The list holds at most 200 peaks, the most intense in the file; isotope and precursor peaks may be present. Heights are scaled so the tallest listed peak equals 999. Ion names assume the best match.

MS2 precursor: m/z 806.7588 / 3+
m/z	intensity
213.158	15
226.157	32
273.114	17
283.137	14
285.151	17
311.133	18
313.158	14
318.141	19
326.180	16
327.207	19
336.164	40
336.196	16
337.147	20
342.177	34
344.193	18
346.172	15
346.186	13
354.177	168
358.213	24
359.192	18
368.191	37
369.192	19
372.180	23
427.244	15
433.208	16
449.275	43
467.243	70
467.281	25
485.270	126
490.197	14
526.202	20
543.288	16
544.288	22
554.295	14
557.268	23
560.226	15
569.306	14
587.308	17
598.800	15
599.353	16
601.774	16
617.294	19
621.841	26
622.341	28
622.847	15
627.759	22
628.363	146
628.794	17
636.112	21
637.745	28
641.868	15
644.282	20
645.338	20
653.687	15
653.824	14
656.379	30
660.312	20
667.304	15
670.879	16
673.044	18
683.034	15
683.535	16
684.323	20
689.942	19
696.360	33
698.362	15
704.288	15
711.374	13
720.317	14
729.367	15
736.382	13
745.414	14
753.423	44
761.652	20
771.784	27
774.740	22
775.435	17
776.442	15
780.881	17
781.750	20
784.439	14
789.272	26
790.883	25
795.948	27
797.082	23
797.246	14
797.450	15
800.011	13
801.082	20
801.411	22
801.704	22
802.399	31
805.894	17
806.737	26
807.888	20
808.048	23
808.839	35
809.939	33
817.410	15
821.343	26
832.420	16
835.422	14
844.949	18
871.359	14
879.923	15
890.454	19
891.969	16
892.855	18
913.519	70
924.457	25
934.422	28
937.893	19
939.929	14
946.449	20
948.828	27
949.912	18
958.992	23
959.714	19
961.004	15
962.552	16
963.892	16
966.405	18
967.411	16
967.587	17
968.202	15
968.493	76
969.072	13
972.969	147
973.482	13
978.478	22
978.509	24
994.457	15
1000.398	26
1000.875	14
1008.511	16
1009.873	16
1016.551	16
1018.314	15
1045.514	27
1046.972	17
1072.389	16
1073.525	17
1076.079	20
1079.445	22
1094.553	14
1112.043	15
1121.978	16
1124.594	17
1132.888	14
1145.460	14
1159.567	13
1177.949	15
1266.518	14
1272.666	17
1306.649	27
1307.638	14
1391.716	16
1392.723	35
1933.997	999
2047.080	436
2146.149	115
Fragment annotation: internal VL at 213.158, b3+ at 273.114, internal PGY at 318.141, internal FPP at 342.177, b4-H2O+ at 354.177, b5+ at 485.270, internal PGYPK at 543.288, b11-NH3++ at 554.295, internal PLSDFG at 617.294, y6+ at 628.363, y13++ at 696.360, b14-H2O++ at 711.374, y7+ at 775.435, y7+ isotope at 776.442, precursor-NH3+++ at 801.082, precursor-NH3+++ isotope at 801.411, b8+ at 802.399, y18-NH3++ at 958.992, y10+ at 1094.553, b11+ at 1124.594, y13+ at 1391.716, y18+ at 1933.997, y19+ at 2047.080, y20+ at 2146.149
Candidate sequences:
  GNTVLPGYPKPLSDFGFPPSVTK (fairly high, 90%)
Modifications: none
Precursor error: -3.5 ppm
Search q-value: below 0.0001
From protein: Matrix metallopeptidase 30 (mmp30, A0A8C9YZN0)
Position in protein: 363-385
Precursor neutral mass: 2417.255 Da
Order not fixed by the main ion series: G1-T3, P6-Y8, P9-K10, L12-S13, D14-G16, P18-K23

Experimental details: The protease used was trypsin. The instrument was timsTOF Pro.